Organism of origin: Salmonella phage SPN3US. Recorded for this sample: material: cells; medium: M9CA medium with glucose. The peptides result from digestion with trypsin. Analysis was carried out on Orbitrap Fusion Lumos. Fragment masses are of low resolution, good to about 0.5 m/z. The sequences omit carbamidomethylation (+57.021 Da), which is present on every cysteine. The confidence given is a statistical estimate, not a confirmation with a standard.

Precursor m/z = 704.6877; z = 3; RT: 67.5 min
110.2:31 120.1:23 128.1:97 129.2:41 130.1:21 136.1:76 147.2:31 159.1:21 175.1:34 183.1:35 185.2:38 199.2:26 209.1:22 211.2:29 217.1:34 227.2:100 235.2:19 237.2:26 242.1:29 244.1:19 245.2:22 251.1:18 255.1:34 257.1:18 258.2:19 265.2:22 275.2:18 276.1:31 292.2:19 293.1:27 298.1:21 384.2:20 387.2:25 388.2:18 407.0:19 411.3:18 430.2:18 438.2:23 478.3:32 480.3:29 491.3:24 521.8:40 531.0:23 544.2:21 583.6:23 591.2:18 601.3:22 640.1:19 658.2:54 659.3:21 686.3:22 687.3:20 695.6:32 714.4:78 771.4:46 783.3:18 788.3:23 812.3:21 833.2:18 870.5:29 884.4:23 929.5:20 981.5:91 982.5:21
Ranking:
  (ac)-LVEYHQM(ox)TAPLIGYYQK [0.85]
Formula: C98H146N22O28S | Share of listed intensity explained: 47% | Backbone bonds with an ion: 14 of 16 | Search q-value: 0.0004
Fragment annotation:
110.2 31 imm. H
120.1 23 ?
128.1 97 a1
129.2 41 ?
130.1 21 ?
136.1 76 imm. Y
147.2 31 y1
159.1 21 ?
175.1 34 ?
183.1 35 ?
185.2 38 ?
199.2 26 ?
209.1 22 ?
211.2 29 ?
217.1 34 ?
227.2 100 a2
235.2 19 ?
237.2 26 ?
242.1 29 ?
244.1 19 ?
245.2 22 ?
251.1 18 ?
255.1 34 b2
257.1 18 y2-H2O
258.2 19 ?
265.2 22 ?
275.2 18 y2
276.1 31 ?
292.2 19 ?
293.1 27 ?
298.1 21 ?
384.2 20 b3
387.2 25 ?
388.2 18 ?
407.0 19 ?
411.3 18 ?
430.2 18 ?
438.2 23 y3
478.3 32 ?
480.3 29 b7 2+
491.3 24 y8 2+
521.8 40 b8-H2O 2+
531.0 23 b8 2+
544.2 21 ?
583.6 23 ?
591.2 18 ?
601.3 22 y4
640.1 19 ?
658.2 54 y5
659.3 21 y5 isotope
686.3 22 ?
687.3 20 ?
695.6 32 ?
714.4 78 ?
771.4 46 y6
783.3 18 y13 2+
788.3 23 ?
812.3 21 b6
833.2 18 ?
870.5 29 ?
884.4 23 y7
929.5 20 y15 2+
981.5 91 y8
982.5 21 y8 isotope